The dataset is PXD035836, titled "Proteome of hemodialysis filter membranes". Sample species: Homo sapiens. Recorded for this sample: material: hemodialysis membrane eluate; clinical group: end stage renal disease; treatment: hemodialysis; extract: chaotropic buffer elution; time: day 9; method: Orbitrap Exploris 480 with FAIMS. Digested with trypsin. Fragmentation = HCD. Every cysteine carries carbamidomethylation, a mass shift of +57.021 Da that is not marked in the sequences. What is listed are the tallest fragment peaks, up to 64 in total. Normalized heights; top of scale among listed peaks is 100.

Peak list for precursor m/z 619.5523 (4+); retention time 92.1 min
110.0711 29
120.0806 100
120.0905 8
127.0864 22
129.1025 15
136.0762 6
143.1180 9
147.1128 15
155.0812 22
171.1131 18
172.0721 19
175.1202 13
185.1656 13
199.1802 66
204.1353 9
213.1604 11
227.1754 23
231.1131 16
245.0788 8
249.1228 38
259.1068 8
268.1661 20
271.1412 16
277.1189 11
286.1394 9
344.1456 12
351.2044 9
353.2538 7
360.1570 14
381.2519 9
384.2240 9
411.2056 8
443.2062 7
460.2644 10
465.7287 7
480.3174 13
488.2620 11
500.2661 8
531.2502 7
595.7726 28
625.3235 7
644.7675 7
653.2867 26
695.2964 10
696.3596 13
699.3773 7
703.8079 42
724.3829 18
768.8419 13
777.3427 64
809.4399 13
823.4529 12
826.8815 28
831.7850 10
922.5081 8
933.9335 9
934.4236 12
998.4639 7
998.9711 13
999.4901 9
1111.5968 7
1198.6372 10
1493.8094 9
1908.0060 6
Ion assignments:
* 175.1202 = y1
* 460.2644 = y3
* 465.7287 = y7²⁺
* 531.2502 = y8²⁺
* 595.7726 = y9²⁺
* 653.2867 = y10²⁺
* 703.8079 = y11²⁺
* 777.3427 = y12²⁺
* 826.8815 = y13²⁺
* 933.9335 = y15²⁺
* 998.4639 = y16²⁺
* 155.0812 = b2
* 268.1661 = b3
* 381.2519 = b4
* 480.3174 = b5
* 724.3829 = b7
* 823.4529 = b8
* 922.5081 = b9
* 644.7675 = y10-NH3²⁺
* 695.2964 = y11-NH3²⁺
* 768.8419 = y12-NH3²⁺
* 127.0864 = a2
* 353.2538 = a4
* 185.1656 = int LV-CO
* 199.1802 = int LL-CO
* 213.1604 = int LV
* 227.1754 = int LL
* 231.1131 = int FT-H2O
* 245.0788 = int Q(deam)D
* 249.1228 = int FT
* 344.1456 = int VQ(deam)D
* 110.0711 = imm. H
* 120.0806 = imm. F
* 998.9711 = y16²⁺ isotope
Interpretation: GPLLVQ(deam)DVVFTDEMAHFDRER
Certainty: probable, 90%
Monoisotopic mass: 2474.1900 Da | Error: -4.0 ppm | Backbone bonds with an ion: 15 of 20 | Order taken from the database: G1-P2, A15-D18, R19-E20